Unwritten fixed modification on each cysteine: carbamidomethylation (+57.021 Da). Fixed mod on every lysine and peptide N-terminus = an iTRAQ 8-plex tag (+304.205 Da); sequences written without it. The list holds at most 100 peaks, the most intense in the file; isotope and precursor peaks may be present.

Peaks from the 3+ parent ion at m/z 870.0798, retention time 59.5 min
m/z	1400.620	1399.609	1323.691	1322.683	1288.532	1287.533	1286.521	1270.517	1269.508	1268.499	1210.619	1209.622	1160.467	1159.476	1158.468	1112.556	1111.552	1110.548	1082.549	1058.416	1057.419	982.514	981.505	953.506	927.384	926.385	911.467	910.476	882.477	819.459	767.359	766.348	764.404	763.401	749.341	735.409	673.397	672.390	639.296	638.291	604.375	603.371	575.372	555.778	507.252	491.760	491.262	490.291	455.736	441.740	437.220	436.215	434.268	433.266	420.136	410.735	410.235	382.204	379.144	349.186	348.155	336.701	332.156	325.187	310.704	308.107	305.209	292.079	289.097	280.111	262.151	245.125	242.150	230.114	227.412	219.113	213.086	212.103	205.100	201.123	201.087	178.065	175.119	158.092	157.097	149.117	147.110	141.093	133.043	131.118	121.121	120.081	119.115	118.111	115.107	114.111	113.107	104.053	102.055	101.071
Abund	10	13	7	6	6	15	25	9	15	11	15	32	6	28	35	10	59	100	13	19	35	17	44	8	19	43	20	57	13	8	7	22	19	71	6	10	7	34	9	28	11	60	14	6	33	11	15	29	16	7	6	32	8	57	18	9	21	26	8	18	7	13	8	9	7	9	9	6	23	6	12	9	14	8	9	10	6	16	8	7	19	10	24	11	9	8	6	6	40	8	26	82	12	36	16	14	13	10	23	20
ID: QGLCFAEVLQTMCQMASSSR (prob. 0.99)
PTMs: only the fixed ones; Formula: C100[13C]7H178N31[15N]O35S4; Monoisotopic mass: 2607.2220 Da; Intensity explained: 78%; Cleavages seen: 19 of 19
What each peak is: y1 = 175.119 | y2 = 262.151 | y3 = 349.186 | y4 = 436.215 | y5 = 507.252 | y6 = 638.291 | y7 = 766.348 | y8 = 926.385 | y9 = 1057.419 | y10 = 1158.468 | y11 = 1286.521 | y12 = 1399.609 | b1 = 433.266 | b2 = 490.291 | b3 = 603.371 | b4 = 763.401 | b5 = 910.476 | b6 = 981.505 | b7 = 1110.548 | b8 = 1209.622 | b9 = 1322.683 | y1-NH3 = 158.092 | y2-NH3 = 245.125 | y3-NH3 = 332.156 | y11-H2O = 1268.499 | y11-NH3 = 1269.508 | a3 = 575.372 | a4 = 735.409 | a5 = 882.477 | AE internal = 201.087 | QT-H2O internal = 212.103 | FA internal = 219.113 | QT internal = 230.114 | LQ internal = 242.150 | CF-CO internal = 280.111 | CQ internal = 289.097 | MC internal = 292.079 | CF internal = 308.107 | FAE internal = 348.155 | CFA internal = 379.144 | MCQ internal = 420.136 | immonium Q = 101.071 | immonium E = 102.055 | immonium M = 104.053 | immonium C(cam) = 133.043 | reporter = 113.107 | reporter = 114.111 | reporter = 115.107 | reporter = 118.111 | reporter = 119.115 | reporter = 121.121 | b1 isotope = 434.268 | y4 isotope = 437.220 | b3 isotope = 604.375 | y6 isotope = 639.296 | b4 isotope = 764.404 | y8 isotope = 927.384 | b6 isotope = 982.514 | y9 isotope = 1058.416 | b7 isotope = 1111.552 | b7 2nd isotope = 1112.556 | y10 isotope = 1159.476 | b8 isotope = 1210.619 | y11-NH3 isotope = 1270.517 | y11 isotope = 1287.533 | y11 2nd isotope = 1288.532 | b9 isotope = 1323.691 | y12 isotope = 1400.620

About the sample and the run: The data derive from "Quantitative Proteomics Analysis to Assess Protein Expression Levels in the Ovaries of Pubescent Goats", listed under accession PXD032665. Organism(s): Capra hircus. The sample: strain: Anhui white goat; material: ovary; itraq mix: prepubertal and pubertal ovaries. Protease used: trypsin. MS/MS acquired on Q Exactive HF.